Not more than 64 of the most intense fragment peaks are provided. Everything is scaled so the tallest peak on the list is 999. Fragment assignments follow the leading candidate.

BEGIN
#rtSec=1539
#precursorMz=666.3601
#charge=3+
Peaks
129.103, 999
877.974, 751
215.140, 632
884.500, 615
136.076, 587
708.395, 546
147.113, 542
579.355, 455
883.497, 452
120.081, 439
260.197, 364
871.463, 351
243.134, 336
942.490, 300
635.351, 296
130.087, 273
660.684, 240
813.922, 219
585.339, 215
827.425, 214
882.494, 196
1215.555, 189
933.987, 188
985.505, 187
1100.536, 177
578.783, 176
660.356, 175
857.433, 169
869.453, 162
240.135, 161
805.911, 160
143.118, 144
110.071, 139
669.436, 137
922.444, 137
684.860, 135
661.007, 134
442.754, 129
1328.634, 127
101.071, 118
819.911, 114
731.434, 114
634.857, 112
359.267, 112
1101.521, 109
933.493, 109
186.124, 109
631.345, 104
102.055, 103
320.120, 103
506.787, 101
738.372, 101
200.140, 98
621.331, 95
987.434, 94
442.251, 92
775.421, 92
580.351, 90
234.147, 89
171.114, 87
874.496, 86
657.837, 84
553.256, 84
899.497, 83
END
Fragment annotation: 147.113 [y1 +K] | 260.197 [y2 +L] | 359.267 [y3 +V] | 579.355 [y5 +GY] | 708.395 [y6 +E] | 871.463 [y7 +Y] | 985.505 [y8 +N] | 1100.536 [y9 +D] | 1215.555 [y10 +D] | 1328.634 [y11 +L] | 813.922 [y14++ +GKL] | 877.974 [y15++ +K] | 942.490 [y16++ +E] | 243.134 [b2 +IE] | 669.436 [b6] | 506.787 [b9++ +LDD] | 738.372 [b13++] | 819.911 [b14++ +Y] | 869.453 [b15++ +V] | 129.103 [y1-H2O] | 130.087 [y1-NH3] | 933.493 [y16-H2O++] | 933.987 [y16-NH3++] | 215.140 [a2] | 660.356 [precursor-H2O+++] | 660.684 [precursor-NH3+++] | 186.124 [internal KG] | 102.055 [imm E] | 136.076 [imm Y]
Match: IEKGKLLDDNYEGYVLK
Match confidence: likely, 65%
Competing matches: IEKGKLIDDNYEGYVLK - long shot, 30%
I/L variants: identical fragment masses.

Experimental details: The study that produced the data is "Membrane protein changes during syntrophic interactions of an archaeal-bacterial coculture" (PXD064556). The study's record names Nitratidesulfovibrio vulgaris str. Hildenborough and Methanococcus maripaludis S2. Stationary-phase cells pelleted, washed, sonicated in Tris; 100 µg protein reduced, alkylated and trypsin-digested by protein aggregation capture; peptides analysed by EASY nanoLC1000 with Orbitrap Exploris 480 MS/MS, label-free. Recorded for this sample: treatment: monoculture; material: whole cells; medium: CCMA medium, anaerobic, 37 °C; time: stationary phase. Enzyme: trypsin. Instrument and fragmentation method: Orbitrap Exploris 480, HCD.